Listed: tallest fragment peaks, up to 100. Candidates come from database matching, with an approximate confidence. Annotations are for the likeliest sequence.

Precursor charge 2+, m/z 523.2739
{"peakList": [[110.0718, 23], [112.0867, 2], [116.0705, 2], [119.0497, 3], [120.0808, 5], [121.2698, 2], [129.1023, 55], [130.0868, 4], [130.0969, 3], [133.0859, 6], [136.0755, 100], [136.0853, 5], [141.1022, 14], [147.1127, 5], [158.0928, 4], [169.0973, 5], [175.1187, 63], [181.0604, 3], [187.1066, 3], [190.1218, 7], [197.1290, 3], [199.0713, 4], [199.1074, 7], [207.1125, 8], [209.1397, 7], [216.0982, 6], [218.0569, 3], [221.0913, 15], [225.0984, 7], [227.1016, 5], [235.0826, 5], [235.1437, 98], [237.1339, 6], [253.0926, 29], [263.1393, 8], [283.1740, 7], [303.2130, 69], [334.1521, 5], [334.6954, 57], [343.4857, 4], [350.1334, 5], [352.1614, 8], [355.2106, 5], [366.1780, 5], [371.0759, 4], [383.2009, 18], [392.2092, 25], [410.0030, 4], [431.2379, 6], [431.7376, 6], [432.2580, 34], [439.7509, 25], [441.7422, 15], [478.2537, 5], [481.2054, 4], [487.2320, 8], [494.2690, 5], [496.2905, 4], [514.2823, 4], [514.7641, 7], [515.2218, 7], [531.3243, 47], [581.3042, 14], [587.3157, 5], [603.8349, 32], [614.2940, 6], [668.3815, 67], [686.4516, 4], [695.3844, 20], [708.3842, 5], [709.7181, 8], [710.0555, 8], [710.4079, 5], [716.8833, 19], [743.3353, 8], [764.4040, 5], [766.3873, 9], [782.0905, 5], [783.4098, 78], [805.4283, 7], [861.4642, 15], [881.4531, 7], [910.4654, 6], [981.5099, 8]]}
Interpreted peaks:
  110.0718 Imm-H
  112.0867 Imm-R-NH3
  136.0755 Imm-Y
  158.0928 y(1)-NH3
  175.1187 y(1)
  209.1397 internal-HV-CO
  225.0984 internal-DH-CO
  235.1437 a(2)
  237.1339 internal-HV
  253.0926 internal-DH
  263.1393 b(2)
  303.2130 y(2)
  334.6954 y(5) 2+
  352.1614 internal-VDH
  366.1780 internal-HVE
  383.2009 y(6)-H2O 2+
  392.2092 y(6) 2+
  432.2580 y(3)
  441.7422 y(7) 2+
  481.2054 internal-DHVE
  487.2320 a(4)
  494.2690 internal-HVEK
  514.7641 precursor-NH3 2+
  515.2218 b(4)
  531.3243 y(4)
  614.2940 b(5)
  668.3815 y(5)
  743.3353 b(6)
  766.3873 y(6)-NH3
  783.4098 y(6)
Top hit: YVDHVEKR
How sure: confident, 99%
Alternative assignments: none close
Elemental formula: C46H72N14O14
Calculated mass: 1044.5352 Da
Explained intensity: 65%
From protein: E3 ubiquitin-protein ligase Itchy homolog (ITCH, Q96J02)
Position in protein: 344-351
Species: Homo sapiens
Precursor neutral mass: 1044.533 Da
Residues the ladder does not order: none

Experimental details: The sample was taken from Homo sapiens. Peptides were fragmented with HCD.